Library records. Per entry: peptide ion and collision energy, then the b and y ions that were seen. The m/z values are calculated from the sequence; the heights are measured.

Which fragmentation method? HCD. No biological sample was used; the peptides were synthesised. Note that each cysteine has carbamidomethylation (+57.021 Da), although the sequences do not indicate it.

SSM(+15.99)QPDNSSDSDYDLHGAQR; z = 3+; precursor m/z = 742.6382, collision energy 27
284.651 / 2 y5^2+
322.107 / 6 b3
341.193 / 2 y6^2+
431.236 / 6 y4
450.165 / 12 b4
480.238 / 3 y8^2+
568.295 / 6 y5
581.268 / 3 y10^2+
681.379 / 4 y6
725.813 / 7 y13^2+
782.835 / 7 y14^2+
796.406 / 3 y7
840.348 / 5 y15^2+
888.875 / 100 y16^2+
952.904 / 6 y17^2+
959.469 / 2 y8
1074.496 / 1 y9
1161.528 / 2 y10

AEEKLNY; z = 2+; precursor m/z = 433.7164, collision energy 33
182.081 / 100 y1
201.087 / 75 b2
296.124 / 21 y2
330.130 / 14 b3
409.208 / 13 y3
537.303 / 25 y4
571.309 / 20 b5
666.346 / 59 y5
685.352 / 20 b6
795.388 / 18 y6

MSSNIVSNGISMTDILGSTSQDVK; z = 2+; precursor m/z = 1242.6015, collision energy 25
147.113 / 10 y1
246.181 / 23 y2
361.208 / 13 y3
420.155 / 23 b4
489.267 / 14 y4
533.239 / 65 b5
576.299 / 22 y5
632.307 / 56 b6
677.346 / 19 y6
719.339 / 14 b7
764.378 / 20 y7
821.400 / 100 y8
890.404 / 16 b9
934.484 / 56 y9
1003.488 / 40 b10
1047.568 / 12 y10
1162.595 / 21 y11
1263.643 / 28 y12
1394.683 / 23 y13
1481.715 / 54 y14
1550.719 / 10 b15
1651.821 / 15 y16
1765.864 / 13 y17
1852.896 / 29 y18
1951.964 / 16 y19

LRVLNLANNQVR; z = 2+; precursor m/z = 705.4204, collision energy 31
175.119 / 100 y1
270.192 / 40 b2
274.187 / 12 y2
355.240 / 2 b6^2+
369.261 / 9 b3
390.758 / 4 b7^2+
402.246 / 6 y3
482.345 / 12 b4
504.801 / 15 b9^2+
516.289 / 13 y4
568.830 / 20 b10^2+
596.388 / 19 b5
618.365 / 6 b11^2+
630.332 / 24 y5
648.878 / 15 y11^2+
701.369 / 67 y6
709.472 / 26 b6
780.509 / 28 b7
814.453 / 33 y7
894.552 / 18 b8
928.496 / 55 y8
1008.595 / 18 b9
1041.580 / 48 y9
1136.653 / 25 b10
1140.648 / 63 y10
1235.722 / 33 b11

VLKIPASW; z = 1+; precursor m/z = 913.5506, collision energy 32
205.097 / 6 y1
213.160 / 12 b2
292.129 / 41 y2
341.255 / 24 b3
363.166 / 4 y3
454.339 / 100 b4
460.219 / 96 y4
573.303 / 19 y5
622.429 / 4 b6
701.398 / 7 y6

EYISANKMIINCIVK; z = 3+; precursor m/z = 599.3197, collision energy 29
147.113 / 16 y1
246.181 / 10 y2
293.113 / 16 b2
359.265 / 2 y3
519.296 / 8 y4
559.825 / 8 y9^2+
616.846 / 10 y10^2+
633.339 / 33 y5
652.365 / 17 y11^2+
695.881 / 100 y12^2+
746.423 / 49 y6
752.423 / 44 y13^2+
833.955 / 2 y14^2+
859.507 / 33 y7
937.445 / 2 b8
990.547 / 27 y8
1050.529 / 2 b9
1118.642 / 2 y9

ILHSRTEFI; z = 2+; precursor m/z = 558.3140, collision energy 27
132.102 / 6 y1
227.175 / 7 b2
279.170 / 7 y2
364.234 / 12 b3
419.233 / 12 b7^2+
445.230 / 100 y7^2+
492.767 / 19 b8^2+
501.772 / 29 y8^2+
665.362 / 3 y5
752.394 / 28 y6
837.458 / 10 b7
889.453 / 41 y7
984.526 / 6 b8
1002.537 / 6 y8

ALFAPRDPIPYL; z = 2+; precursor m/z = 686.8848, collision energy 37
132.102 / 3 y1
185.128 / 24 b2
295.165 / 48 y2
332.197 / 17 b3
392.218 / 60 y3
403.234 / 4 b4
434.737 / 2 b8^2+
656.388 / 10 b6
771.415 / 36 b7
868.468 / 17 b8
873.483 / 1 y7
970.536 / 44 y8
981.552 / 100 b9
1041.573 / 16 y9
1188.641 / 16 y10
1241.668 / 2 b11

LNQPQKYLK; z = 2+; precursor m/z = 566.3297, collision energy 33
147.113 / 33 y1
228.134 / 33 b2
260.197 / 11 y2
355.203 / 2 b6^2+
356.193 / 13 b3
388.737 / 4 y6^2+
423.260 / 13 y3
436.735 / 3 b7^2+
452.766 / 2 y7^2+
509.788 / 14 y8^2+
551.355 / 10 y4
679.414 / 7 y5
709.399 / 2 b6
776.466 / 100 y6
872.462 / 10 b7
904.525 / 6 y7
985.547 / 6 b8
1018.568 / 7 y8

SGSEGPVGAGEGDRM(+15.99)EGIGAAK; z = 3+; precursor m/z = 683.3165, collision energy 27
145.061 / 10 b2
147.113 / 2 y1
218.150 / 2 y2
232.093 / 15 b3
346.208 / 3 y4
361.135 / 10 b4
418.157 / 6 b5
474.750 / 1 y9^2+
516.314 / 2 y6
560.774 / 4 y11^2+
614.278 / 5 b7
625.296 / 1 y12^2+
653.806 / 19 y13^2+
671.299 / 10 b8
689.325 / 13 y14^2+
717.836 / 68 y15^2+
742.337 / 1 b9
767.370 / 9 y16^2+
815.896 / 81 y17^2+
844.407 / 100 y18^2+
908.928 / 17 y19^2+
948.493 / 1 y9
952.444 / 7 y20^2+
980.955 / 2 y21^2+

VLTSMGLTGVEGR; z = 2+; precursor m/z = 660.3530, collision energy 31
175.119 / 4 y1
213.160 / 48 b2
232.140 / 14 y2
314.207 / 13 b3
361.183 / 11 y3
401.239 / 3 b4
460.251 / 8 y4
517.273 / 33 y5
532.280 / 3 b5
554.277 / 3 y11^2+
589.301 / 2 b6
618.321 / 54 y6
731.405 / 16 y7
788.426 / 100 y8
919.467 / 34 y9
1006.499 / 45 y10
1107.546 / 71 y11
1220.630 / 4 y12

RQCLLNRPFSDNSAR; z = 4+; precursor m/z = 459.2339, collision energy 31
175.119 / 42 y1
223.102 / 26 b3^2+
246.156 / 14 y2
285.167 / 22 b2
333.188 / 23 y3
445.198 / 100 b3
447.231 / 37 y4
471.259 / 12 b7^2+
517.256 / 5 y13^3+
525.260 / 8 y9^2+
558.282 / 48 b4
582.281 / 99 y10^2+
593.319 / 16 b9^2+
636.835 / 5 b10^2+
638.823 / 86 y11^2+
649.290 / 7 y6
694.349 / 36 b11^2+
751.370 / 7 b12^2+
830.405 / 7 b14^2+
893.411 / 21 y8

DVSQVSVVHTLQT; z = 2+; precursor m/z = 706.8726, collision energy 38
120.066 / 10 y1
215.103 / 100 b2
248.124 / 14 y2
302.135 / 17 b3
430.193 / 14 b4
462.256 / 10 y4
529.262 / 10 b5
599.315 / 33 y5
698.383 / 10 y6
797.452 / 5 y7
884.484 / 17 y8
983.552 / 7 y9